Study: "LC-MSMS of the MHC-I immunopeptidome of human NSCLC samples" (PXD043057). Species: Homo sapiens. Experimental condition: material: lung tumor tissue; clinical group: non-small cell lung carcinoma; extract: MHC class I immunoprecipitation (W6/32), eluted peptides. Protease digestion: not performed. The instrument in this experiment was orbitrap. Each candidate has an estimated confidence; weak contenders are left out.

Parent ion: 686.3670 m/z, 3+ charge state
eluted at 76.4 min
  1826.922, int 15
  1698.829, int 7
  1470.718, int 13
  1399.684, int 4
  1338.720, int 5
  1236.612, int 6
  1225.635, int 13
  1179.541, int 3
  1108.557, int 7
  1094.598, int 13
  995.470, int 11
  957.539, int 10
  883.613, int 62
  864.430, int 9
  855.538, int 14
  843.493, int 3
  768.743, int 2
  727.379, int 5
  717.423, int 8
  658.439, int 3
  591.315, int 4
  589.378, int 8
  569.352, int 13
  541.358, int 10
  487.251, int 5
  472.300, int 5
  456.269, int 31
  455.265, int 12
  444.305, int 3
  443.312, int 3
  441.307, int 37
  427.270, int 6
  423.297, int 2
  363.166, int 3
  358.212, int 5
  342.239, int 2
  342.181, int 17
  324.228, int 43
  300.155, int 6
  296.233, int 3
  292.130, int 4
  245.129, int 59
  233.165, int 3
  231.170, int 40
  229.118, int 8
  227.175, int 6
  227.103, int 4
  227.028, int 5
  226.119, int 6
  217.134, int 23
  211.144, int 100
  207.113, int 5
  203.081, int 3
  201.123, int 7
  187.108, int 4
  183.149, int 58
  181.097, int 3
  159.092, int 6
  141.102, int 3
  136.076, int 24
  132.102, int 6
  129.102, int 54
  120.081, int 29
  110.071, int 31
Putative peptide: KDIAYQLMHNIRDIDVI
Conf.: 0.99
PTMs: none | Precursor error: +0.8 ppm | Intensity explained: 19% | Cleavages seen: 8 of 16 | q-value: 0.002 | Protein's organism: Homo sapiens | Measured neutral mass: 2056.079 Da | Order not fixed by the main ion series: K1-Y5, I11-D15
Fragment annotation: 110.07: H immonium | 132.10: y1+ | 136.08: Y immonium | 226.12: b2-H2O+ | 227.10: b2-NH3+ | 231.17: y2+ | 591.32: b5+ | 843.49: y7+ | 957.54: y8+ | 1094.60: y9+ | 1225.64: y10+ | 1338.72: y11+ | 1826.92: b15+